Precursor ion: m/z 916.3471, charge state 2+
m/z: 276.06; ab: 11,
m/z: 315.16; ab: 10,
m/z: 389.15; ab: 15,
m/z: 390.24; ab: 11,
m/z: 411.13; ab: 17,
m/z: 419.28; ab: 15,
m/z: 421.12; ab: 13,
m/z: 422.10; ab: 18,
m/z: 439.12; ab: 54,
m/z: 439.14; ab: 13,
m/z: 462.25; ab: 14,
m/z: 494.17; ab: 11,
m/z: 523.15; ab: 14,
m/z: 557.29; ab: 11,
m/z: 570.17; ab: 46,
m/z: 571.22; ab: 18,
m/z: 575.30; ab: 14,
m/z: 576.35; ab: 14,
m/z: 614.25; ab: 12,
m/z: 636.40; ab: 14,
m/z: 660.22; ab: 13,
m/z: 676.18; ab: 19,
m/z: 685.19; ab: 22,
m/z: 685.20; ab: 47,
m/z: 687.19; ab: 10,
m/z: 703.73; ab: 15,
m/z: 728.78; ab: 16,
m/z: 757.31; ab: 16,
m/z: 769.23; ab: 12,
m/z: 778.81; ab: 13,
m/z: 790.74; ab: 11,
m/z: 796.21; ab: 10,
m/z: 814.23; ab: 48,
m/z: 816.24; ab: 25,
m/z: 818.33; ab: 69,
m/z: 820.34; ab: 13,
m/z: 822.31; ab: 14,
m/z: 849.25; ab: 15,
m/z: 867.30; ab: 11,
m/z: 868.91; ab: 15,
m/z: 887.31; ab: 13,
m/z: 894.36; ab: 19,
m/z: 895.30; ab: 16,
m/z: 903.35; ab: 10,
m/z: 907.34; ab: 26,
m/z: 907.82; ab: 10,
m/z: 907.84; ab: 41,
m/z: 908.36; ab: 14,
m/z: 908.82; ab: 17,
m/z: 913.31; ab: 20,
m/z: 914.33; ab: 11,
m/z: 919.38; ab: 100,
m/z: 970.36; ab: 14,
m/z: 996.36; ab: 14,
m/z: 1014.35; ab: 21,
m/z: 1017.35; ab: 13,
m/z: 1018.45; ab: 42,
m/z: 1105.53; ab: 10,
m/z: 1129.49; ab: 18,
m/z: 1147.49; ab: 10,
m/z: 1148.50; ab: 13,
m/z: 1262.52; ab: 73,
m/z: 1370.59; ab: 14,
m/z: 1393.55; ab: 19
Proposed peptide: C[+57.0215]DYMDEVTY[+79.9663]GELEK 99%
Theoretical neutral mass: 1830.6729 Da; Protein match: Heterogeneous nuclear ribonucleoprotein U-like protein 2 (HNRNPUL2, Q1KMD3); Location: 602-615; Protein's organism: Homo sapiens; Neutral mass: 1830.680 Da; Stretches of unproven order: C1-D2, G10-K14
Peak annotations: b2 (276.06) | a3 (411.13) | b3-H2O (421.12) | b3 (439.12) | y5-H2O (557.29) | b4 (570.17) | y5 (575.30) | b5 (685.20) | y12++ (778.81) | b6-H2O (796.21) | b6 (814.23) | y6 (818.33) | b7-H2O (895.30) | parent-H2O++ (907.34) | parent-NH3++ (907.82) | parent-H2O++ isotope (907.84) | b7 (913.31) | y7 (919.38) | b8 (1014.35) | y8 (1018.45) | y9-H2O (1129.49) | y9 (1147.49) | y9 isotope (1148.50) | y10 (1262.52) | y11 (1393.55)

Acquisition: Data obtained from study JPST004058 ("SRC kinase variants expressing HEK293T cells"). The origin of the sample is Homo sapiens. Conditions of this sample: strain: HEK293T; material: cell lysate; extract: TiO2 phosphopeptide enrichment. The digesting enzyme was trypsin.